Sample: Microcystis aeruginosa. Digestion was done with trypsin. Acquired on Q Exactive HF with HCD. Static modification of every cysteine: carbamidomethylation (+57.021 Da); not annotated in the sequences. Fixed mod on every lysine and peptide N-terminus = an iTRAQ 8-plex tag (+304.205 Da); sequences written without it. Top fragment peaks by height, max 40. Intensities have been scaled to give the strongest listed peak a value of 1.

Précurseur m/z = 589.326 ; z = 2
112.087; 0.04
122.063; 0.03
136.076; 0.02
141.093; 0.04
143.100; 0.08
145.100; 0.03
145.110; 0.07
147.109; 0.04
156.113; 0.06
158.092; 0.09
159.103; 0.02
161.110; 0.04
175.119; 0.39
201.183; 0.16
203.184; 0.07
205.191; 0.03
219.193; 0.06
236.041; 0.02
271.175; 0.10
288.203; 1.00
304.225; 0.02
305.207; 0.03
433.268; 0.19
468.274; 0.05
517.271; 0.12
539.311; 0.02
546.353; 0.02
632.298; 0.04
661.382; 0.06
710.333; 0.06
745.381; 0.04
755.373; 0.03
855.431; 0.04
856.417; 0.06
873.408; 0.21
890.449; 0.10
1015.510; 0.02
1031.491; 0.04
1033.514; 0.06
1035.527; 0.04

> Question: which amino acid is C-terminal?
Arginine (R)

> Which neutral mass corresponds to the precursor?
It is 1176.637 Da, since (m/z − 1.00728) × 2 gives that value.

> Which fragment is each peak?
imm R-NH3 at 112.087, y1-NH3+ at 158.092, y1+ at 175.119, y2-NH3+ at 271.175, y2+ at 288.203, b1+ at 433.268, y4+ at 517.271, b2+ at 546.353, y5+ at 632.298, b3+ at 661.382, y6+ at 745.381, b5+ at 890.449

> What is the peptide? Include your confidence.
QLDNDLR - 98%

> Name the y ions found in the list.
y1, y2, y4, y5 and y6.

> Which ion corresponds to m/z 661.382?
It is b3+ at m/z 661.382: the first 3 residues (QLD), charge 1+.

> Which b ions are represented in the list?
b1, b2, b3 and b5.